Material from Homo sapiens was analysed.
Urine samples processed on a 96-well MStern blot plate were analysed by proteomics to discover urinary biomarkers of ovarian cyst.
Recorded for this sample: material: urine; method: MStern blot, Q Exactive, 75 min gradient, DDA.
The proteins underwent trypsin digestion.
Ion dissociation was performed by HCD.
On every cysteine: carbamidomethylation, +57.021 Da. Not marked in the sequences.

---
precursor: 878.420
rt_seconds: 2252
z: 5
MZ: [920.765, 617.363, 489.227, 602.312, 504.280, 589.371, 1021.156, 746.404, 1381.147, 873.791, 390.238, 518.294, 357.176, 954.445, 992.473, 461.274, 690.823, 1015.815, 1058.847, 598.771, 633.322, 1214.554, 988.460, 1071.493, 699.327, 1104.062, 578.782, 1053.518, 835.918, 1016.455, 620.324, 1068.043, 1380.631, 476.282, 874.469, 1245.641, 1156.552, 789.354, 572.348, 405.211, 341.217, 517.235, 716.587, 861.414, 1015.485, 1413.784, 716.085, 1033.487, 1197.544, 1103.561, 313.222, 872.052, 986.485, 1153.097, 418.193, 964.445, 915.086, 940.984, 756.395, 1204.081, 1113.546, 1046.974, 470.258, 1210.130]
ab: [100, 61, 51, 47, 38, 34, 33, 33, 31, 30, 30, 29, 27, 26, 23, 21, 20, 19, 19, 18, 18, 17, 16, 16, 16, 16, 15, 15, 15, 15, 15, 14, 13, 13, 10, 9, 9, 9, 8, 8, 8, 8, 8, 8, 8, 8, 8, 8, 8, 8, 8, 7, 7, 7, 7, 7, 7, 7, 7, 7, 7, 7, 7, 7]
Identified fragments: 620.324: y6, 1380.631: y23 2+, 920.765: y23 3+, 954.445: y24 3+, 1021.156: y26 3+, 964.445: b9, 1214.554: b11, 1058.847: b27 3+, 602.312: y6-H2O, 789.354: b7-NH3, 1033.487: b10-H2O, 517.235: b10-H2O 2+, 598.771: b11-H2O 2+, 699.327: b13-NH3 2+
Top candidate: QSNNKYAASSYLSLTPEQWKSHRSYSCQVTHEGSTVEK
Estimated probability: 60%
Alternative assignments: n/a